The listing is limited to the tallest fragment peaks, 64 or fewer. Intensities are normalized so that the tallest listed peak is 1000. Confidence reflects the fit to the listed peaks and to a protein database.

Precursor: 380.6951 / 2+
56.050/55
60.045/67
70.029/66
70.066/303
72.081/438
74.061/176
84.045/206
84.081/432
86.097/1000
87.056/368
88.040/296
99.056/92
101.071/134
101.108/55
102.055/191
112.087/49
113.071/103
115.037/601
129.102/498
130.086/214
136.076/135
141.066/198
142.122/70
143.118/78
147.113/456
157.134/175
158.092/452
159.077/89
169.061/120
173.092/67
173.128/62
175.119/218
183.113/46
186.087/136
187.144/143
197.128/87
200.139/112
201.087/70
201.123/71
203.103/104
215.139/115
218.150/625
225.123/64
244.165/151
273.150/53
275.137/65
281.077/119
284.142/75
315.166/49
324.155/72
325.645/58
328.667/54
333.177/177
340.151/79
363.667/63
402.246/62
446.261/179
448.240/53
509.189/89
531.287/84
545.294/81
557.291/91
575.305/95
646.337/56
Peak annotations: Imm-E-H2O (84.05), Imm-K-NH3 (84.08), Imm-L/I (86.10), a1 (87.06), Imm-D (88.04), Imm-K (101.11), Imm-E (102.06), y1-H2O (129.10), y1-NH3 (130.09), y1 (147.11), a2 (158.09), b2-NH3 (169.06), b2 (186.09), y2-H2O (200.14), y2-NH3 (201.12), y2 (218.15), y3-H2O (315.17), y3 (333.18), y4 (446.26), y5-H2O (557.29), y5 (575.31), y6 (646.34)
Potential peptides: {"NAEIDAK": "confident, 99%"}
Modified residues: none
Calculated mass: 759.3763 Da
Bonds covered: 6 of 6
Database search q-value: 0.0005

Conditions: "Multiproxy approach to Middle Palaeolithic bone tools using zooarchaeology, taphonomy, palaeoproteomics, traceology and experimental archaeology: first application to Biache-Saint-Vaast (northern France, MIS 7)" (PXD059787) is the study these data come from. Digestion protease: trypsin. Peptides were fragmented with HCD.